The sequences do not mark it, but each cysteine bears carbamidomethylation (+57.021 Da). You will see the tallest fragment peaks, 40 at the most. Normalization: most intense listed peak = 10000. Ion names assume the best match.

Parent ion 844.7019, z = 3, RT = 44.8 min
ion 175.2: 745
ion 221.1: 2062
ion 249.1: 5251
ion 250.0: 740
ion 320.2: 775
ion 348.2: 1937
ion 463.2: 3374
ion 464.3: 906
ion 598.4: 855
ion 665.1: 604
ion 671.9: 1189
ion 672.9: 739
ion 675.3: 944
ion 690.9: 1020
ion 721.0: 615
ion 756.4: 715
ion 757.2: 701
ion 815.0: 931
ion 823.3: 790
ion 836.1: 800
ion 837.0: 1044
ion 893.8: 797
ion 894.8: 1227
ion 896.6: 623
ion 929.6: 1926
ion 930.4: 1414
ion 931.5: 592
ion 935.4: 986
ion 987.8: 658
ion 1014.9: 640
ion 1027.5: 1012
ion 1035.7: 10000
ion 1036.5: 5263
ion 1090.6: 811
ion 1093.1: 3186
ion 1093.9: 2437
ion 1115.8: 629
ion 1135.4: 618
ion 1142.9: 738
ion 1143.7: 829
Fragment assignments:
m/z 175.2: y1 +R
m/z 671.9: y10^2+
m/z 815.0: y13^2+ +GND
m/z 893.8: y15^2+ +TG
m/z 929.6: y16^2+ +A
m/z 1035.7: y18^2+ +PD
m/z 690.9: y18^3+
m/z 1093.1: y19^2+ +D
m/z 1142.9: y20^2+ +V
m/z 249.1: b2 +[Gln->pyro-Glu]-QH
m/z 348.2: b3 +V
m/z 463.2: b4 +D
m/z 675.3: b6 +PD
m/z 1090.6: y8-H2O
m/z 221.1: a2
m/z 320.2: a3
m/z 464.3: b4 M+1
Best candidate: [Gln->pyro-Glu]-QHVDPDATGGNDAYCNLMMQRR (probable, 90%)
Modified residues: cyclisation to pyroglutamate on the N-terminus | Molecular formula: C102H158N34O36S3 | Calculated monoisotopic mass: 2531.0740 Da | Bond coverage: 8 of 21 | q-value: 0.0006 | Measured neutral mass: 2531.084 Da | Order not fixed by the main ion series: Q1-H2, P5-D6, T8-G9, G10-D12, A13-R21

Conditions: Organism(s): Sus scrofa domesticus. The sample: strain: Duroc; material: seminal plasma extracellular vesicles; method: nano-LC C18, Orbitrap Fusion Lumos, positive mode, data-dependent acquisition. The peptides result from digestion with trypsin. The technique used to fragment the peptides was HCD. Low-resolution MS/MS; allow 0.5 m/z on fragment masses.